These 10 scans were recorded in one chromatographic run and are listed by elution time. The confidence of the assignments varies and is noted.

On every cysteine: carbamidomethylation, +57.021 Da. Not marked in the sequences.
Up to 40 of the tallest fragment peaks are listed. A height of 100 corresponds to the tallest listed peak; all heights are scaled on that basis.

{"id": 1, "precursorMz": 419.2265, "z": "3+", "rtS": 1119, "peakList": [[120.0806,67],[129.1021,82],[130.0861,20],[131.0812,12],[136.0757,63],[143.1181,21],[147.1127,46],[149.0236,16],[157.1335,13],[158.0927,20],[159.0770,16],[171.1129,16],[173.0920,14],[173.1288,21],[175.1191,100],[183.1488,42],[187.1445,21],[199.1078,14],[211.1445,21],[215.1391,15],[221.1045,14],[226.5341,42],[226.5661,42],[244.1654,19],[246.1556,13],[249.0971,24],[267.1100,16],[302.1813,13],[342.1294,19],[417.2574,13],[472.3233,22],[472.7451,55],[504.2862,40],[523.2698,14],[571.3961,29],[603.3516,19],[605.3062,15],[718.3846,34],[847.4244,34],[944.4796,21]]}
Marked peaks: y(1) 175.12 | y(3) 417.26 | y(4) 504.29 | y(5) 603.35 | y(5)^2+ 302.18 | y(6) 718.38 | y(7) 847.42 | y(8) 944.48 | y(8)^2+ 472.75 | y(9)^2+ 523.27 | b(2) 211.14 | y(1)-NH3 158.09 | a(2) 183.15 | internal-PED 342.13
ID: PLTPEDVSNKR (0.99)
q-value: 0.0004

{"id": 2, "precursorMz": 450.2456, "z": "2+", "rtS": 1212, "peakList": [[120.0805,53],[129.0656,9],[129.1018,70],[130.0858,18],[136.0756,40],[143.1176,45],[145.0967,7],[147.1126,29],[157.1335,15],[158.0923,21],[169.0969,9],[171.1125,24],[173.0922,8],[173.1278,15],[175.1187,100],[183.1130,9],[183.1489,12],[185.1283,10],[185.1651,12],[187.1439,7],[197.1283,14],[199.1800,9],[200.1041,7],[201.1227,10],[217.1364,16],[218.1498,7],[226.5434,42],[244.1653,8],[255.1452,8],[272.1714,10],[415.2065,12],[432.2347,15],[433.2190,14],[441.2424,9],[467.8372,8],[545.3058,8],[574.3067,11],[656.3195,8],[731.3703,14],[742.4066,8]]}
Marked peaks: no ion series assigned
ID: not identified

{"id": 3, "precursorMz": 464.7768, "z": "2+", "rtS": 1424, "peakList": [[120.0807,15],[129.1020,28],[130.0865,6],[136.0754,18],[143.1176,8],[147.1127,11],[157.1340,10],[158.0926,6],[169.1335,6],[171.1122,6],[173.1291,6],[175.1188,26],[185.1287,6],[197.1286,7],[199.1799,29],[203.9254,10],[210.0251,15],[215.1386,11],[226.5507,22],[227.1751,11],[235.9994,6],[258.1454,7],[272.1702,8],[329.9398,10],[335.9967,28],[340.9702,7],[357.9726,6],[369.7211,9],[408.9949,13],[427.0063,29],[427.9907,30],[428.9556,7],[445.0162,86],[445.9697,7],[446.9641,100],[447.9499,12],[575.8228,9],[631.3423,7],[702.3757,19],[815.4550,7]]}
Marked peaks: y(1) 147.11 | y(6) 631.34 | y(7) 702.38 | y(8) 815.46 | b(2) 227.18 | y(1)-H2O 129.10 | y(1)-NH3 130.09 | y(2)-NH3 258.15 | a(2) 199.18
ID: ILAADAVQK (0.85); or another sequence or form (0.15)
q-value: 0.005

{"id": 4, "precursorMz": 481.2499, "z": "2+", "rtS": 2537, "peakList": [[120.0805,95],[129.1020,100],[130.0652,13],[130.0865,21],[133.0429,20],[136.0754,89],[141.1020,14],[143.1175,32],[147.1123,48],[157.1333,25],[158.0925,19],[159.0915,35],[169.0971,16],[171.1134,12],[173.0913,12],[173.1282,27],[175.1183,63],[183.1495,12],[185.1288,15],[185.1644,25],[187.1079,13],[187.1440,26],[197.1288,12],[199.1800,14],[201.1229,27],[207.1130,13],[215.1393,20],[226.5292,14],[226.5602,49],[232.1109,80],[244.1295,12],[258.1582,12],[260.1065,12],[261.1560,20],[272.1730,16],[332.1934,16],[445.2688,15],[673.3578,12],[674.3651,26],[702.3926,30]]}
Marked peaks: y(1) 147.11 | y(2) 261.16 | y(3) 332.19 | y(6) 702.39 | b(2) 260.11 | y(1)-H2O 129.10 | y(1)-NH3 130.09 | y(2)-NH3 244.13 | a(1) 133.04 | a(2) 232.11 | imm(W) 159.09
ID: CVAWLANK (0.85); or another sequence or form (0.15)
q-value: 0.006

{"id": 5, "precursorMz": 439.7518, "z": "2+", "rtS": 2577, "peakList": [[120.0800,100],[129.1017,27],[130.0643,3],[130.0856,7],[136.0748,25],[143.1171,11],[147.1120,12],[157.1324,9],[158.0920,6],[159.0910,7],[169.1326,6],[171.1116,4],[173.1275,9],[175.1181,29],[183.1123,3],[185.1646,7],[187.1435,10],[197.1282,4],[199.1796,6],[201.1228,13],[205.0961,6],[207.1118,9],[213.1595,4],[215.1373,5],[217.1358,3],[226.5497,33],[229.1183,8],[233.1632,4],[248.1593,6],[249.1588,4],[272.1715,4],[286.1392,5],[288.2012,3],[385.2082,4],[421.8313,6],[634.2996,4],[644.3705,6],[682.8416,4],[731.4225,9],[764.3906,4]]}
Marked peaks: y(1) 147.11 | y(2) 248.16 | y(7) 731.42 | b(2) 205.10 | y(1)-H2O 129.10 | y(1)-NH3 130.09 | y(4)-NH3^2+ 215.14 | internal-GDL 286.14 | internal-GDLV 385.21 | imm(F) 120.08
ID: FGDLVVTK (0.60); or another sequence or form (0.40)

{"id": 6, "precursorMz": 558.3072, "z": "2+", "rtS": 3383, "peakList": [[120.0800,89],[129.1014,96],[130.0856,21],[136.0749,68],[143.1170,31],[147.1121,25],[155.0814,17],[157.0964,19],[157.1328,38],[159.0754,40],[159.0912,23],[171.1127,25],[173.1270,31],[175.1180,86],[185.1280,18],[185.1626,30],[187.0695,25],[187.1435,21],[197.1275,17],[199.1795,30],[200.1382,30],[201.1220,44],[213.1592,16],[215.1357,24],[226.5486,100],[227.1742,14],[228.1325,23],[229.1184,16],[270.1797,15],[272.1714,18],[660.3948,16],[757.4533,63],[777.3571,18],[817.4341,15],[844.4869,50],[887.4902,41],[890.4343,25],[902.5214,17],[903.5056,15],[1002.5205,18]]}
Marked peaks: y(1) 175.12 | y(9) 887.49 | y(10) 1002.52 | b(2) 229.12 | a(2) 201.12
ID: IDSGDLGVLAR (0.55); or another sequence or form (0.45)

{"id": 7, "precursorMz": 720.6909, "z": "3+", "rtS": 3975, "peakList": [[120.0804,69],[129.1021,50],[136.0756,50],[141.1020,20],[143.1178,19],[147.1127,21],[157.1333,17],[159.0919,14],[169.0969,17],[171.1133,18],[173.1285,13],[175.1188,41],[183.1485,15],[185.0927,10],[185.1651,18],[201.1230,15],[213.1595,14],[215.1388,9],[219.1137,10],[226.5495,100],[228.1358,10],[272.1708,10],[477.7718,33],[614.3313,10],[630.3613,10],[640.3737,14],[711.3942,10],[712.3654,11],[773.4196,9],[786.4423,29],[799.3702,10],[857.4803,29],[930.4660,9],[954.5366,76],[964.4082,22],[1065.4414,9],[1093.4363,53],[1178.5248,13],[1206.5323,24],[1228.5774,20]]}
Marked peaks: y(1) 175.12 | y(5) 630.36 | y(7) 786.44 | y(8) 857.48 | y(9) 954.54 | y(9)^2+ 477.77 | b(8) 964.41 | b(9) 1093.44 | b(10) 1206.53 | a(9) 1065.44 | a(10) 1178.52 | internal-PA-CO 141.10 | internal-PA 169.10 | internal-LV-CO 185.17 | internal-LV 213.16 | internal-AGV 228.14 | imm(F) 120.08
ID: VFSREDDDELPAGVNELVR (0.90)
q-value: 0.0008

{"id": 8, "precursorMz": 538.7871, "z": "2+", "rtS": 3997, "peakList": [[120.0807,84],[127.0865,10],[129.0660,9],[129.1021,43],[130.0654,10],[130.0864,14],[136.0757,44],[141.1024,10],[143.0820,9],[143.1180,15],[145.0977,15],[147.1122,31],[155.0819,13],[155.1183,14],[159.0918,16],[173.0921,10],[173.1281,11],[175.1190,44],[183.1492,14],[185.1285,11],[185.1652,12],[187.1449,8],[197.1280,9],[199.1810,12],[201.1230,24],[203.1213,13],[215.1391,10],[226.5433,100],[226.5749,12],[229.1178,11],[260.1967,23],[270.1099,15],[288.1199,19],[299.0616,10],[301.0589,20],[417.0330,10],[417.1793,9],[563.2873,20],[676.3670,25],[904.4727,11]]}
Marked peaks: y(1) 147.11 | y(2) 260.20 | y(5) 563.29 | y(6) 676.37 | y(8) 904.47 | b(2) 173.09 | b(3) 288.12 | y(1)-H2O 129.10 | y(1)-NH3 130.09 | b(2)-H2O 155.08 | b(3)-H2O 270.11 | a(2) 145.10 | internal-LGMD 417.18
ID: ATDILGMDIK (0.99)
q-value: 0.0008

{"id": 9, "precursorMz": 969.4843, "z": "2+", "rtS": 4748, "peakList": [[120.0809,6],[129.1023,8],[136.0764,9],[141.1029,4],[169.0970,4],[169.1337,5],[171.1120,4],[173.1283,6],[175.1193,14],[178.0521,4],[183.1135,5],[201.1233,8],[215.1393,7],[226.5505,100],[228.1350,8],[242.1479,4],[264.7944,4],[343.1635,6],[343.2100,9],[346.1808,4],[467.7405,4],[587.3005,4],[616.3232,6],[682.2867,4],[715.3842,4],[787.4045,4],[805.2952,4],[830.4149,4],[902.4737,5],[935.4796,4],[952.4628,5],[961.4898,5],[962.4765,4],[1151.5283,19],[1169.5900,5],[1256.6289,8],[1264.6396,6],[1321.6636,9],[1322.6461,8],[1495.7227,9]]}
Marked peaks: y(1) 175.12 | y(3) 343.21 | y(5) 616.32 | y(6) 715.38 | y(7) 830.41 | y(10) 1151.53 | y(11) 1264.64 | y(12) 1321.66 | y(14) 1495.72 | b(2) 201.12 | b(8) 787.40 | b(13) 1322.65 | b(2)-H2O 183.11 | a(2) 173.13 | internal-GLG 228.14 | imm(Y) 136.08
ID: VTLESSGLGTYDVSWPAR (0.99)
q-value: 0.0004

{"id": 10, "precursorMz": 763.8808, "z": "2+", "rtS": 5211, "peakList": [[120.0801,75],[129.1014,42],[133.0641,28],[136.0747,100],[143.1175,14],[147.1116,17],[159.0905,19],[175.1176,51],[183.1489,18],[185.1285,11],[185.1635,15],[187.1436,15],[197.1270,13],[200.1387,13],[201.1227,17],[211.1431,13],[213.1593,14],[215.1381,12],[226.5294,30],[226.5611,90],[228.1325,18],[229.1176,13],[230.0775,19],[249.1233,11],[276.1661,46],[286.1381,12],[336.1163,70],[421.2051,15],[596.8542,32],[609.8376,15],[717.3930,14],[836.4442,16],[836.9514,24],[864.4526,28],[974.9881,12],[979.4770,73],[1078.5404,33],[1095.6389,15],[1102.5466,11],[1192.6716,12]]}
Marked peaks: y(1) 175.12 | y(2) 276.17 | y(6) 717.39 | y(7) 864.45 | y(8) 979.48 | y(9) 1078.54 | b(3) 336.12 | internal-LV-CO 185.16 | internal-DL-CO 201.12 | internal-LV 213.16 | internal-DL 229.12 | internal-GDL 286.14 | imm(F) 120.08 | imm(Y) 136.07
ID: YGDLVDFNVLDTR (0.99)
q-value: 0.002

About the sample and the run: Sample conditions: material: tomb wall material. The peptides result from digestion with trypsin. MS instrument: Orbitrap Exploris 480.